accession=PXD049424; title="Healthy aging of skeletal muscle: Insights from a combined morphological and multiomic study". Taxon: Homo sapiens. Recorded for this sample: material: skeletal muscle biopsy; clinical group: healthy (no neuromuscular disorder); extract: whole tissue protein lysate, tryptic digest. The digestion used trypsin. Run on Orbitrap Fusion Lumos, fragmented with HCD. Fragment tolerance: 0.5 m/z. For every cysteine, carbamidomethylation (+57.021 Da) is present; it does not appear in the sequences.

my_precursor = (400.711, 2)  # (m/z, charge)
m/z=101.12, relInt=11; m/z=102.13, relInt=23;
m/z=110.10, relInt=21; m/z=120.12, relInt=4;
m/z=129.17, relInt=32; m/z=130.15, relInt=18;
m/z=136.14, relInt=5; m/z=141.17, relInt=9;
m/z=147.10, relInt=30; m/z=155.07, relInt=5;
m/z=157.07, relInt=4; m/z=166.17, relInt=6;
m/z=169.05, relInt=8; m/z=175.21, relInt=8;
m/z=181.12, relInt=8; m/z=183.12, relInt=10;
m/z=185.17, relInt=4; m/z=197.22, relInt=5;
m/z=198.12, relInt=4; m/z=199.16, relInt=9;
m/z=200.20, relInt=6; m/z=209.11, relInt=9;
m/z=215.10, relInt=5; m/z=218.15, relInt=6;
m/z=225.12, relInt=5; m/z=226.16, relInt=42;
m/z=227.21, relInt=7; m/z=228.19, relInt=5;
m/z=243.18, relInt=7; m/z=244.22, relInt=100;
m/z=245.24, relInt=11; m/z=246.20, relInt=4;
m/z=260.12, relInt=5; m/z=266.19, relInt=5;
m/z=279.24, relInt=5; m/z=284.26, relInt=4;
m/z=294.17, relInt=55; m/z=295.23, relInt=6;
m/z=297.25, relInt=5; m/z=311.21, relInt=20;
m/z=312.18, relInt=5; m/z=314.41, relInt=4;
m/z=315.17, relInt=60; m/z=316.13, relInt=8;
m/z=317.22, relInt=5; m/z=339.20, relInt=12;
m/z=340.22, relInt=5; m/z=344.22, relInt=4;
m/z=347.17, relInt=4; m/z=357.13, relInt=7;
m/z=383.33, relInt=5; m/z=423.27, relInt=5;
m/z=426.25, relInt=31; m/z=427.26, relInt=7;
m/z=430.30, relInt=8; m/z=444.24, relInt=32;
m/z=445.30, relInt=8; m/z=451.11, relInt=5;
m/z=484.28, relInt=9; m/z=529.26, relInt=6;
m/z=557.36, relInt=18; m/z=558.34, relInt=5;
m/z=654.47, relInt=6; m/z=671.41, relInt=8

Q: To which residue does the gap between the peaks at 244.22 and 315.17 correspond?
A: They sit 70.95 apart, and that matches alanine (A) (residue mass 71.04).

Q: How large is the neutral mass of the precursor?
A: 799.407 Da, calculated as (m/z − 1.00728) × 2.

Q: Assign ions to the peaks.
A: 102.13 = a(1), 129.17 = y(1)-H2O, 147.10 = y(1), 226.16 = y(2)-H2O or b(2)-H2O, 244.22 = y(2), 297.25 = y(3)-H2O, 315.17 = y(3), 339.20 = b(3)-H2O, 357.13 = b(3), 444.24 = y(4), 445.30 = y(4) 13C, 529.26 = a(5), 557.36 = y(5), 558.34 = y(5) 13C, 671.41 = y(6)

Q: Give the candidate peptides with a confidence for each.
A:
  ENIEAPK (0.99)

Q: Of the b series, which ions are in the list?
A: b3.

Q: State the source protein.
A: Myosin-binding protein H (MYBPH, Q13203), residues 167 to 173.